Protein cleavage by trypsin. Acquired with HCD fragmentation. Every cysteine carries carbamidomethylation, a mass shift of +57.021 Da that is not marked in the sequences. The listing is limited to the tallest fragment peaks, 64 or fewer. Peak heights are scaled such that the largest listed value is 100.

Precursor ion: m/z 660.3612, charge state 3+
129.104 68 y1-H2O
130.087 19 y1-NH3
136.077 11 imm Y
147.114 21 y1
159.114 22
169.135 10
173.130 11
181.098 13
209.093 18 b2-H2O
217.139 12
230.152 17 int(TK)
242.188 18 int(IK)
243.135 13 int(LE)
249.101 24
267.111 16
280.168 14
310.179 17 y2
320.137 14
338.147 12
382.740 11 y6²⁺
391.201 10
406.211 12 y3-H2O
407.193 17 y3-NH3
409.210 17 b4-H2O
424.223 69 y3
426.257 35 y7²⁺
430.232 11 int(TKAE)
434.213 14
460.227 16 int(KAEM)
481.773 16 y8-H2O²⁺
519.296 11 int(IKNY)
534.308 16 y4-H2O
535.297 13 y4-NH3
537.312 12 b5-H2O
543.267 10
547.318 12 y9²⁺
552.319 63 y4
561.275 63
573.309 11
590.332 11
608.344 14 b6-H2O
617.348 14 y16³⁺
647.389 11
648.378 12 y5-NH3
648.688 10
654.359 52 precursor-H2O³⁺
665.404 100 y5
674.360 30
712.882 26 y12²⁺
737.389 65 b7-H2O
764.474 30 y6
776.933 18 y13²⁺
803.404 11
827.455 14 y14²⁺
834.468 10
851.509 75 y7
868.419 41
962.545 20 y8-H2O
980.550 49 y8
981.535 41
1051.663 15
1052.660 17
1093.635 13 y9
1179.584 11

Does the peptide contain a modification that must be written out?
No.

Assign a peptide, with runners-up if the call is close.
EPVTKAEMLESVIKNYK
Estimated confidence: almost certain
Competing matches: none